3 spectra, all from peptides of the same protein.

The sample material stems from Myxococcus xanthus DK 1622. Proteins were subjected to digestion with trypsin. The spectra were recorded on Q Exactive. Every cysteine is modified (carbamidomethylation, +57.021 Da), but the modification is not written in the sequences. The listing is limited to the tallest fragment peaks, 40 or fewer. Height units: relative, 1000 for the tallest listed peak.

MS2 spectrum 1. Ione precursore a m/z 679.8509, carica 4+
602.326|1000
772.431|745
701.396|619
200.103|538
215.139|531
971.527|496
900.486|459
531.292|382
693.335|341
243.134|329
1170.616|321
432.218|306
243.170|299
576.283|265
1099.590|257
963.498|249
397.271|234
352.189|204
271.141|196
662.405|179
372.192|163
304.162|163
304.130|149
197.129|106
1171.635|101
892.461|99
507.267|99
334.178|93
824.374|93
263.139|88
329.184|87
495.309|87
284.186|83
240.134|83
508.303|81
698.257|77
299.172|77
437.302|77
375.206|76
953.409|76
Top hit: EIFFGVAQAYYGTVAQAQAVAVQER, probability 99%
Fragment assignments: 200.10 AQ internal | 215.14 a2 | 243.13 b2 | 271.14 AQA internal | 299.17 VAQ internal | 304.16 y2 | 329.18 GTVA internal | 372.19 b3-H2O | 375.21 FGVA internal | 432.22 y3 | 531.29 y4 | 576.28 b5-H2O | 602.33 y5 | 701.40 y6 | 772.43 y7 | 892.46 b8 | 900.49 y8 | 963.50 b9 | 971.53 y9 | 1099.59 y10 | 1170.62 y11

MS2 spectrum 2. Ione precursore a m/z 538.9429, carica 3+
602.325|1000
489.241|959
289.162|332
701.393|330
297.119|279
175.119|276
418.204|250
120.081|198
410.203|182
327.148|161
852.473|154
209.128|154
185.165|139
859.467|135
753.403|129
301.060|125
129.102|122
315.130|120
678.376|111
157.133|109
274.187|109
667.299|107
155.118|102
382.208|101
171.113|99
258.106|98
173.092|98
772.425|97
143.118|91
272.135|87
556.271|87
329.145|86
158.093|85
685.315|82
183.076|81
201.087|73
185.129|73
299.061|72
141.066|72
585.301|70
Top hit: EANLQEASAVIAENR, probability 99%
Fragment assignments: 143.12 AV-CO internal | 157.13 IA-CO internal | 158.09 y1-NH3 | 171.11 AV internal | 173.09 a2 | 175.12 y1 | 183.08 b2-H2O | 185.13 IA internal | 201.09 b2 | 258.11 QE internal | 272.14 y2-NH3 | 289.16 y2 | 297.12 b3-H2O | 315.13 b3 | 329.15 QEA internal | 410.20 b4-H2O | 418.20 y3 | 489.24 y4 | 556.27 b5 | 585.30 y5-NH3 | 602.33 y5 | 667.30 b6-H2O | 685.32 b6 | 701.39 y6 | 772.43 y7 | 859.47 y8

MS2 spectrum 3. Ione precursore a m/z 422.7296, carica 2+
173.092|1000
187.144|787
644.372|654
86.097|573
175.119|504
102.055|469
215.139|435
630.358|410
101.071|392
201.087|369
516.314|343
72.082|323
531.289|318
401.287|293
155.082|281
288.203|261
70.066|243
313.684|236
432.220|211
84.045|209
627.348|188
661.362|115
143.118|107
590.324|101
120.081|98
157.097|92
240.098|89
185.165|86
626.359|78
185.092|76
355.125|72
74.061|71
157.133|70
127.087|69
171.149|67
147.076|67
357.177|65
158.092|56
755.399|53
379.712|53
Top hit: AEQDLIR, probability 99%
Fragment assignments: 84.05 E-H2O immonium | 86.10 L/I immonium | 101.07 Q immonium | 102.06 E immonium | 158.09 y1-NH3 | 173.09 a2 | 175.12 y1 | 201.09 b2 | 288.20 y2 | 313.68 y5-H2O²⁺ | 357.18 QDL internal | 401.29 y3 | 516.31 y4 | 626.36 y5-H2O | 627.35 y5-NH3 | 644.37 y5 | 755.40 y6-H2O

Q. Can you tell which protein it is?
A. Outer membrane efflux protein domain protein (MXAN_6487, Q1CYB4).

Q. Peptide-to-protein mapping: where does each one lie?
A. EIFFGVAQAYYGTVAQAQAVAVQER (134-158), AEQDLIR (194-200), EANLQEASAVIAENR (316-330).

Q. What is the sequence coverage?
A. They account for 47 of the protein's 467 residues (10%).